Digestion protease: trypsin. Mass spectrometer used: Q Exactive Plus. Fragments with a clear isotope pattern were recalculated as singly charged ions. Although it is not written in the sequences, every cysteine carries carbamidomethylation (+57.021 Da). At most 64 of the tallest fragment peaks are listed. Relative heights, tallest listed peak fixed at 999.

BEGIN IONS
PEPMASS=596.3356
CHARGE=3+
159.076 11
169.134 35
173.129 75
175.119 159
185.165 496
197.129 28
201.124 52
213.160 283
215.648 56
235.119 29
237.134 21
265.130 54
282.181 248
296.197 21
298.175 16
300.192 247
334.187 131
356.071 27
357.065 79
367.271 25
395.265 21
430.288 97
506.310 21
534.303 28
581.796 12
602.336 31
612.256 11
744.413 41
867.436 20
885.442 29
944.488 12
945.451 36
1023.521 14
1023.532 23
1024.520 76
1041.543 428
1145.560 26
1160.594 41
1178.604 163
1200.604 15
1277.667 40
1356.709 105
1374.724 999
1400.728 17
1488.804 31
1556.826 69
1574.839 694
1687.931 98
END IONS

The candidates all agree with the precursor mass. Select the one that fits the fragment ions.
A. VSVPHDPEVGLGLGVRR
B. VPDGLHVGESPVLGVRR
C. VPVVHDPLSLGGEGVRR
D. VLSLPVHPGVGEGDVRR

Answer: D

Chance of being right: 0.99
Assigned peaks: [(169.134, "int. PV-28"), (173.129, "int. LS-28"), (175.119, "y1"), (185.165, "a2"), (197.129, "int. PV"), (201.124, "int. LS"), (213.160, "b2"), (215.648, "y3^2"), (235.119, "int. HP"), (237.134, "int. VH"), (282.181, "b3-18"), (298.175, "int. SLP"), (300.192, "b3"), (334.187, "int. PVH"), (395.265, "b4-18"), (430.288, "y3"), (602.336, "y5"), (744.413, "y14^2"), (944.488, "y9"), (1023.532, "y10-18"), (1024.520, "y10-17"), (1041.543, "y10"), (1160.594, "y11-18"), (1178.604, "y11"), (1277.667, "y12"), (1356.709, "y13-18"), (1374.724, "y13"), (1556.826, "y15-18"), (1574.839, "y15"), (1687.931, "y16")]